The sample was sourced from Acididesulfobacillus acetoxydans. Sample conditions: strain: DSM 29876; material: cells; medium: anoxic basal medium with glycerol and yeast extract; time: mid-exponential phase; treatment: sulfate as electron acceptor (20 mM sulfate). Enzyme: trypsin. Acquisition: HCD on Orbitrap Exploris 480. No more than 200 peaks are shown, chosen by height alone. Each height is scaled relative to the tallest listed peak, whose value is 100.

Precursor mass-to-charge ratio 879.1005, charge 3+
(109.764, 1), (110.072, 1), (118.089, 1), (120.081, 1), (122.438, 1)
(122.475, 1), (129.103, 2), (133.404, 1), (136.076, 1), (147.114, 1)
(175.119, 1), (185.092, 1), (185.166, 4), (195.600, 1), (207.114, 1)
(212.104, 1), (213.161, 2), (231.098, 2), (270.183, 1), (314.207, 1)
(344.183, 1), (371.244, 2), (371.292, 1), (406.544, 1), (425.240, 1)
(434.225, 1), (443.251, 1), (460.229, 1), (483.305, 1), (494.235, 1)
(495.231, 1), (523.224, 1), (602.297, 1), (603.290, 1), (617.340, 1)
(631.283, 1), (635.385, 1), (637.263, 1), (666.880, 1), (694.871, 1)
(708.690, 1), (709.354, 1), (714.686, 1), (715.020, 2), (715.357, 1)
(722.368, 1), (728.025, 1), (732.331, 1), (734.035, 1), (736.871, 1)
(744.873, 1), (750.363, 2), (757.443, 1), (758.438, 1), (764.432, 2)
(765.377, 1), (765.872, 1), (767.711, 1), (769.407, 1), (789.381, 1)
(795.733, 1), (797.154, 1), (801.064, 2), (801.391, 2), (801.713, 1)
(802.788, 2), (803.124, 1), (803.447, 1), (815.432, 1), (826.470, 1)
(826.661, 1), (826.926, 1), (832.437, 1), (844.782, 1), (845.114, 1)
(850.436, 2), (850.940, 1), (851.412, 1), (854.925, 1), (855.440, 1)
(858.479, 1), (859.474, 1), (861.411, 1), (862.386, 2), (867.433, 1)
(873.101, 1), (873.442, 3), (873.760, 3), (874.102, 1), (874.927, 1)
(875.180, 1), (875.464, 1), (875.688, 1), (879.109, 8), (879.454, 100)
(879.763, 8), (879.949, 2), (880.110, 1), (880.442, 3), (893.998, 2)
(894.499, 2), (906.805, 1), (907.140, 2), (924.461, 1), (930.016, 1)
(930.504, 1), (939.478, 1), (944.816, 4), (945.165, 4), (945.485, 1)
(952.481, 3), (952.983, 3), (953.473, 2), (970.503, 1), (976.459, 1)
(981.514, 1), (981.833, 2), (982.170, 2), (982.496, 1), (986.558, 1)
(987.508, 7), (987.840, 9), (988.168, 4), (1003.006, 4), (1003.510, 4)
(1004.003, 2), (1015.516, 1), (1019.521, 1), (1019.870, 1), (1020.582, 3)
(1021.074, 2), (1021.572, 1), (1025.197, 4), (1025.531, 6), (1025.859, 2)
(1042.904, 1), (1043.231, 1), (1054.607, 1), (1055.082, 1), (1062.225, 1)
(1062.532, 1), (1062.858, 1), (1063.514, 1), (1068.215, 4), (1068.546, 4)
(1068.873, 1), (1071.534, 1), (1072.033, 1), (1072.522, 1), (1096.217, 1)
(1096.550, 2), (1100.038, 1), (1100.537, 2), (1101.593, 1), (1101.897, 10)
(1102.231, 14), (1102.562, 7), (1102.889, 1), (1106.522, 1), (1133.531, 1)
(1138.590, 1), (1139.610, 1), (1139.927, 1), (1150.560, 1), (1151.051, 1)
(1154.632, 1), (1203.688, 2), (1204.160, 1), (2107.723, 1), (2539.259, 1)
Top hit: SFTTGHTGFGLPFASWPDRSDVPR
Probability correct: 90%
Formula: C120H171N33O35 | Protein: Threonine synthase (DEACI_0848, A0A8S0XAP4) | Taxon: Acididesulfobacillus acetoxydans | Stretches of unproven order: S1-F2, G8-F9, G10-L11, F13-D21, V22-P23
Peaks accounted for: y1 at 175.119 | y3 at 371.244 | y13++ at 765.377 | y15++ at 850.436 | y17++ at 952.481 | y18++ at 1003.006 | y19++ at 1071.534 | y20++ at 1100.038 | y21++ at 1150.560 | y22+++ at 801.064 | b5 at 494.235 | b6 at 631.283 | b7 at 732.331 | b11 at 1106.522 | b12++ at 602.297 | y8-NH3 at 924.461 | y19-H2O++ at 1062.532 | a2 at 207.114 | a6 at 603.290 | precursor-H2O+++ at 873.101 | Imm-H at 110.072 | Imm-F at 120.081 | y13++ isotope at 765.872 | y22+++ isotope at 801.391 | y15++ isotope at 850.940 | precursor-H2O+++ isotope at 873.442 | y17++ isotope at 952.983 | y18++ isotope at 1003.510 | y19++ isotope at 1072.033 | y20++ isotope at 1100.537